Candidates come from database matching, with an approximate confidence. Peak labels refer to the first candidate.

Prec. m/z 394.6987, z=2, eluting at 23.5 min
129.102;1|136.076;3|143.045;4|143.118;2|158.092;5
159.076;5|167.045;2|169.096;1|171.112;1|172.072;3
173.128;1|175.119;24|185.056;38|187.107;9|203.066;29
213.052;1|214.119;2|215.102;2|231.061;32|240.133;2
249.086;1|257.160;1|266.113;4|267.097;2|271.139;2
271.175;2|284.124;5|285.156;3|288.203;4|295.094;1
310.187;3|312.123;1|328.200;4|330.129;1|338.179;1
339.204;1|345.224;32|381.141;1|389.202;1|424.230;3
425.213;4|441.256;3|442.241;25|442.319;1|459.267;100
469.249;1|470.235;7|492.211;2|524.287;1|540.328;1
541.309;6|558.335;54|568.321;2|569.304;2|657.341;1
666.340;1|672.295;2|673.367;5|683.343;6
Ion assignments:
143.12	GI-CO internal
158.09	y1-NH3
171.11	GI internal
172.07	NG internal
175.12	y1
187.11	DV-CO internal
203.07	a2
213.05	b2-H2O
214.12	VN internal
215.10	DV internal
231.06	b2
271.14	VNG internal
271.18	y2-NH3
285.16	NGI internal
288.20	y2
312.12	b3-H2O
328.20	y3-NH3
330.13	b3
345.22	y3
441.26	y4-H2O
442.24	y4-NH3
459.27	y4
541.31	y5-NH3
558.34	y5
673.37	y6
Match: DDVNGIR (99%)
Formula: C31H53N11O13
Precursor error: +0.5 ppm
Intensity explained: 75%
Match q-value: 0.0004
Protein match: Matrix metalloproteinase-9 (MMP9, P14780)
Organism: Homo sapiens
Measured neutral mass: 787.383 Da

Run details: Sampled organism(s): Homo sapiens. The sample: material: L-PRF conditioned medium; extract: conditioned medium, 3 kDa ultrafiltration. Enzyme: trypsin. Mass spectrometer LTQ Orbitrap Elite, fragmentation HCD.